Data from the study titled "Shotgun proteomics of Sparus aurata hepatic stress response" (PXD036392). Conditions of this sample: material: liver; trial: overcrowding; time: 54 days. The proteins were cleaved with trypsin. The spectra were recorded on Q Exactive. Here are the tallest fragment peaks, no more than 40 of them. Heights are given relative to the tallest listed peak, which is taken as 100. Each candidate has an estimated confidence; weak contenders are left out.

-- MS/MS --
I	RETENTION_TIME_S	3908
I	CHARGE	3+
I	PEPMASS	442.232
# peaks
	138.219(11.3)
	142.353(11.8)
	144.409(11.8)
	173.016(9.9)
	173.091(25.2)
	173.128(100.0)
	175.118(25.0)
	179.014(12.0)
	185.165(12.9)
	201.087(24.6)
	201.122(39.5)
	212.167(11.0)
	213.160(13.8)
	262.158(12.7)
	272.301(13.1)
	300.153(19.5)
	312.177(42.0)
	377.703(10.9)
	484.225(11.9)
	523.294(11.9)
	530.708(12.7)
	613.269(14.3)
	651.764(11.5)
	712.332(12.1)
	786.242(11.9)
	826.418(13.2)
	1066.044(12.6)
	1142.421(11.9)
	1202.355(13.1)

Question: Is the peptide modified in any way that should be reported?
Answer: No, nothing to report.

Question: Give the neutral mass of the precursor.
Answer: 1323.674 Da, i.e. (m/z − 1.00728) × 3.

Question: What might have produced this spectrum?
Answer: SLAEVLVEGDHR
Chance of being right: 99%

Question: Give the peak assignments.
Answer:
173.091 int AE-CO
173.128 a2
175.118 y1
185.165 int VL-CO
201.087 int AE
201.122 b2
213.160 int VL
300.153 int AEV
312.177 y2
484.225 y4
613.269 y5
712.332 y6

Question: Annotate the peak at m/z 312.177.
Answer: What appears at m/z 312.177 is y2, namely the last 2 residues (HR), charge 1+.

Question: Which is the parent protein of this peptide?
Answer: Uncharacterized oxidoreductase YjmC-like (LOC115587339, A0A671UD72), residues 31 to 42.